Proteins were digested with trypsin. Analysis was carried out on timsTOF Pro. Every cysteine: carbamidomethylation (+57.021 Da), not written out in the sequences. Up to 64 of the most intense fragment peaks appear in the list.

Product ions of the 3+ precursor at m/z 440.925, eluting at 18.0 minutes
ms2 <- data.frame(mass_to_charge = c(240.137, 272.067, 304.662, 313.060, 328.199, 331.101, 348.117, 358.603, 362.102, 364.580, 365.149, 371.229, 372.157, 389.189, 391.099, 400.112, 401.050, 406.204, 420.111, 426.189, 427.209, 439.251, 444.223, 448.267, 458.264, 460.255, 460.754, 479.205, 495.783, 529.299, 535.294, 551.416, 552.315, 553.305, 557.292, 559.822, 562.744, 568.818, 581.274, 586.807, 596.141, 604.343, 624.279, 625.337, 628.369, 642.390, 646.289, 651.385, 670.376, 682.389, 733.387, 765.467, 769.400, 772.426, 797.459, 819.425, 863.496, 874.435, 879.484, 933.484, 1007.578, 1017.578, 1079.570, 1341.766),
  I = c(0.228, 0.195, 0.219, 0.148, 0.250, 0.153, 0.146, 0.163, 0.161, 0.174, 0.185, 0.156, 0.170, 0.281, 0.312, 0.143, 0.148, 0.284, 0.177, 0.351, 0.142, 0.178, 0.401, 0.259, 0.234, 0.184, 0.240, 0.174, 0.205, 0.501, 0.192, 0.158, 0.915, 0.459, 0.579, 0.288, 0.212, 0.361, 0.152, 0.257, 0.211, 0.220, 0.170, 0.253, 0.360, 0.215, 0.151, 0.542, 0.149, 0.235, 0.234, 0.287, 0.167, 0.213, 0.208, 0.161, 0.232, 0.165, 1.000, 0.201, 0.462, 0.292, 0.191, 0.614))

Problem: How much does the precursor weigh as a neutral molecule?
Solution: 1319.753 Da, from (m/z − 1.00728) × 3.

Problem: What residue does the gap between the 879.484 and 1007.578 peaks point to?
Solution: The observed gap, 128.094, agrees with the residue mass of lysine (K), 128.095.

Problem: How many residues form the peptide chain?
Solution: A total of 11 residues.

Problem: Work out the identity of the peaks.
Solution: 552.315 y4; 651.385 y5; 879.484 y7; 1007.578 y8; 568.818 y9 2+; 604.343 y10 2+; 557.292 b5; 670.376 b6; 535.294 y4-NH3; 495.783 y8-NH3 2+; 559.822 y9-H2O 2+; 529.299 a5

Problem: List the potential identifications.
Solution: LAEKDLVNYKK (confidence 99%)

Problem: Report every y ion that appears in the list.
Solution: y4, y5, y7, y8, y9 and y10.